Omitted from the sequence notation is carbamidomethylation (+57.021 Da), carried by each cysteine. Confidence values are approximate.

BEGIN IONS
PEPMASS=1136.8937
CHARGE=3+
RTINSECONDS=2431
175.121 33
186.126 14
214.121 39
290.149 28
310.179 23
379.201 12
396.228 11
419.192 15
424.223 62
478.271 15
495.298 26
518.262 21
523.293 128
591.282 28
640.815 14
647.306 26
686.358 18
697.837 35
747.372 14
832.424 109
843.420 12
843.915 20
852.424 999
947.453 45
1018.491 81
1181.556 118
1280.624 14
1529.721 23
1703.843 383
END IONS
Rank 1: (+42.01)-AETMELRWVSSSLRQVVNVYADGKEVEDR (prob. 0.90)
Mass error: -5.5 ppm | Bonds covered: 12 of 28 | Source protein: Butyrophilin subfamily 3 member A3 (BTN3A3, O00478) | Protein's organism: Homo sapiens
Interpreted peaks:
175.121,y1
186.126,internal-GK
214.121,internal-VN
290.149,y2
379.201,y6-18(2+)
419.192,y3
518.262,y4
591.282,y10(2+)
640.815,y11(2+)
647.306,y5
697.837,y12(2+)
747.372,y13(2+)
832.424,y7
852.424,y15-17(2+)
947.453,y8
1018.491,y9
1181.556,y10
1280.624,y11
1703.843,y15-17

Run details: Sample organism: Homo sapiens. Fragment ions were generated by HCD.